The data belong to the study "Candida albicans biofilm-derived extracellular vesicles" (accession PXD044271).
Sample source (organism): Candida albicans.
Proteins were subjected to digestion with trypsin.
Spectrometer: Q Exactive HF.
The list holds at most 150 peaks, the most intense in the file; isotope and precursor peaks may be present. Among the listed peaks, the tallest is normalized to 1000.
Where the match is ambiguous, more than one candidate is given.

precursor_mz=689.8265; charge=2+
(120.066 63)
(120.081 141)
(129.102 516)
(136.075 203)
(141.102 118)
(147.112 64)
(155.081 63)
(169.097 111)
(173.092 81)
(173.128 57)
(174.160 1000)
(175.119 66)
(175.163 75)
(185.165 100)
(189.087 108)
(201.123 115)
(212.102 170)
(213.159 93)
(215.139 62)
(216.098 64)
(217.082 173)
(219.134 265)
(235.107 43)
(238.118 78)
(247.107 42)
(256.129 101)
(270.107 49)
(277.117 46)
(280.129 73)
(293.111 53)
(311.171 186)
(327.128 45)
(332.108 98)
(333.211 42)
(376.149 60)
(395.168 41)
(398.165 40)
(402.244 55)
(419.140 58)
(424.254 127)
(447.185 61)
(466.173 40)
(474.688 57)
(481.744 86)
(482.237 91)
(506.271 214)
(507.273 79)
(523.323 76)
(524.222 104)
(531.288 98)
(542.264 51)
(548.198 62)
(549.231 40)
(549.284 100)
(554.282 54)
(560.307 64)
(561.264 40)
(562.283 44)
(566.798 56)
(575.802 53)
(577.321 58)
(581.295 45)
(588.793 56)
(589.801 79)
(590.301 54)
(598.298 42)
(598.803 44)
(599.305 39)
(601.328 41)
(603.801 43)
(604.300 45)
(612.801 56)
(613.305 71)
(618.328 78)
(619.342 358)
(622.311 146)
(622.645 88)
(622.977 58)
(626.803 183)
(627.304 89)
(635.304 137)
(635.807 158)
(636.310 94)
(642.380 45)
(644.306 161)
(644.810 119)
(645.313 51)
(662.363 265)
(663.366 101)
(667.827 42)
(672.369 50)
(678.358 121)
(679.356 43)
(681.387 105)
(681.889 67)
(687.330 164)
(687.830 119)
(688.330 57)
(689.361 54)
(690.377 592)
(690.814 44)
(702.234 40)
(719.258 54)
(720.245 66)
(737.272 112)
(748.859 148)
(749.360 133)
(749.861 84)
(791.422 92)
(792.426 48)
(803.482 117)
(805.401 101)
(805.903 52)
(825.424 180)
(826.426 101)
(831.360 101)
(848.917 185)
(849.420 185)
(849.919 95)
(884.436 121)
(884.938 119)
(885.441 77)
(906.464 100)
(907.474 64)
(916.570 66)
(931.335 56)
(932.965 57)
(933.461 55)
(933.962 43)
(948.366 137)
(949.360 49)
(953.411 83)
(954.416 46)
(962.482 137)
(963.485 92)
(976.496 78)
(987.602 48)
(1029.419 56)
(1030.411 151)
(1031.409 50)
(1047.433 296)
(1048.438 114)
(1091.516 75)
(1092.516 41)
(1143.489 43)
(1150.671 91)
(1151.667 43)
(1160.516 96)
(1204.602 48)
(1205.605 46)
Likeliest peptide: SEDSFGNPNVIVT (99%)
Mods: none
Calculated monoisotopic mass: 1377.6412 Da
Bonds covered: 8 of 12
Specificity: one end was not made by the enzyme
Explained peaks: 120.066: y1, 120.081: immonium F, 189.087: a2, 201.123: y2-18, 217.082: b2, 219.134: y2, 332.108: b3, 419.140: b4, 548.198: b5-18, 642.380: y6, 719.258: b7-18, 720.245: b7-17, 737.272: b7, 931.335: b9-17, 948.366: b9, 1029.419: b10-18, 1030.411: b10-17, 1031.409: b10-17 isotope, 1047.433: b10, 1048.438: b10 isotope, 1143.489: b11-17, 1160.516: b11